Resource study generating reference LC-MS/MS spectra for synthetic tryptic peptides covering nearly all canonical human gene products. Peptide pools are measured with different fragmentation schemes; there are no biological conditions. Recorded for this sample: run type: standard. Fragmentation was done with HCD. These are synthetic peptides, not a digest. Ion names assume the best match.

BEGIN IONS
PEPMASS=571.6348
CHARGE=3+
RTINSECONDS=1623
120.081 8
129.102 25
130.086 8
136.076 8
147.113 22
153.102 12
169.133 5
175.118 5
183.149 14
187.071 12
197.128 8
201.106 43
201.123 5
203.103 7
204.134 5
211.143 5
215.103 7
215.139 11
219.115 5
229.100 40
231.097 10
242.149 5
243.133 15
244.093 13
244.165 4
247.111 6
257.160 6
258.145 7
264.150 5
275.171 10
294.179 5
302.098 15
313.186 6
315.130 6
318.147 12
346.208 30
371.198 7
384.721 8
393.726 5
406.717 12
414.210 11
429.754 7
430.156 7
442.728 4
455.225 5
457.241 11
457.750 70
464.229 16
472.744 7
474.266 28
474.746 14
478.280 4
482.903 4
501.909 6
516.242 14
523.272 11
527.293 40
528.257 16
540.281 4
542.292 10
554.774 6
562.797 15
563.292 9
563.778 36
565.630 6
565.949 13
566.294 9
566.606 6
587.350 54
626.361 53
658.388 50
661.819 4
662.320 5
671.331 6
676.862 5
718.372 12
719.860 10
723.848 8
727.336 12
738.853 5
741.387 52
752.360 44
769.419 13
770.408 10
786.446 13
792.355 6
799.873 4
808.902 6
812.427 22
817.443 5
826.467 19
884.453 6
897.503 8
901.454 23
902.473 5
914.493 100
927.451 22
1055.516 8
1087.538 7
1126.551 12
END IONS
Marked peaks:
147.113 y1
275.171 y2
346.208 y3
474.266 y4
587.350 y5
294.179 y5²⁺
658.388 y6
786.446 y7
393.726 y7²⁺
1087.538 y10
414.210 b3
527.293 b4
264.150 b4²⁺
626.361 b5
741.387 b6
371.198 b6²⁺
812.427 b7
406.717 b7²⁺
927.451 b8
464.229 b8²⁺
1055.516 b9
528.257 b9²⁺
1126.551 b10
563.778 b10²⁺
719.860 b13²⁺
129.102 y1-H2O
130.086 y1-NH3
257.160 y2-H2O
258.145 y2-NH3
457.241 y4-NH3
769.419 y7-NH3
884.453 y8-NH3
442.728 y8-NH3²⁺
455.225 b8-H2O²⁺
554.774 b10-H2O²⁺
565.630 parent-H2O³⁺
187.071 int. DA
215.103 int. VD
215.139 int. EL-CO
242.149 int. LQ
243.133 int. EL
244.093 int. DQ
302.098 int. DAD
313.186 int. QAL
315.130 int. ADQ
430.156 int. DADQ
Best hit: RQELVDADQALQAQK [99%]
Molecular formula: C71H121N23O26
Precursor mass error: -1.6 ppm
Measured neutral mass: 1711.883 Da
Stretches of unproven order: R1-E3